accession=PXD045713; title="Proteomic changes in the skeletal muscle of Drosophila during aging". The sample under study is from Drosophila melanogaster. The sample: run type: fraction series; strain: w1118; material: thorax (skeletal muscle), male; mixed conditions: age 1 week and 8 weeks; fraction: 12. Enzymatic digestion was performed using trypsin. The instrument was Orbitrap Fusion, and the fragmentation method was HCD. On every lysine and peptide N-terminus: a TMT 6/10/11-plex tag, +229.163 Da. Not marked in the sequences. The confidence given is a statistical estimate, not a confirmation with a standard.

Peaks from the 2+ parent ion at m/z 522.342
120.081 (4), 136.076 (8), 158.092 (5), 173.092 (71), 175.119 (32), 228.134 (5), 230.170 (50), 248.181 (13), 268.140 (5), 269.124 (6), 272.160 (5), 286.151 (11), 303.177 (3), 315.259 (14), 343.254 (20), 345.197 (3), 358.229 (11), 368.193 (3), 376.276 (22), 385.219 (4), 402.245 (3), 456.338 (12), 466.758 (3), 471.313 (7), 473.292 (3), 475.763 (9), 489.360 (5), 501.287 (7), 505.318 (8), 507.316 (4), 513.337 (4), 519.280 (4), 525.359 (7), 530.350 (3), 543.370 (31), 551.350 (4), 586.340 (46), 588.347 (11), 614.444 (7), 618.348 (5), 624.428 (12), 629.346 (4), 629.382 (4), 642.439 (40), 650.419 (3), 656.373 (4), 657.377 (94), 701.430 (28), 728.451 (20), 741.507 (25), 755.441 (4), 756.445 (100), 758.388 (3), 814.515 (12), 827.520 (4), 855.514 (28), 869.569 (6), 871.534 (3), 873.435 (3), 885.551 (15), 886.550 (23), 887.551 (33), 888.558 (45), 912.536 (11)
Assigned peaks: y1 at 175.12; y2 at 303.18; y3 at 402.25; y5 at 588.35; y6 at 701.43; b1 at 343.25; b2 at 456.34; b3 at 543.37; b4 at 642.44; b5 at 741.51; b6 at 869.57; y1-NH3 at 158.09; y2-NH3 at 286.15; y3-NH3 at 385.22; b3-H2O at 525.36; b4-H2O at 624.43; a1 at 315.26; a4 at 614.44; p-H2O^2 at 513.34; intact tag at 230.17
Interpretation: ILSVVQR [fairly high]; alternatively LISVVQR [very low]
Elemental formula: C44[13C]4H87N12[15N]O12
Monoisotopic mass: 1042.6702 Da
Intensity explained: 32%
Bond coverage: 6 of 6
Observed mass: 1042.669 Da
Order taken from the database: none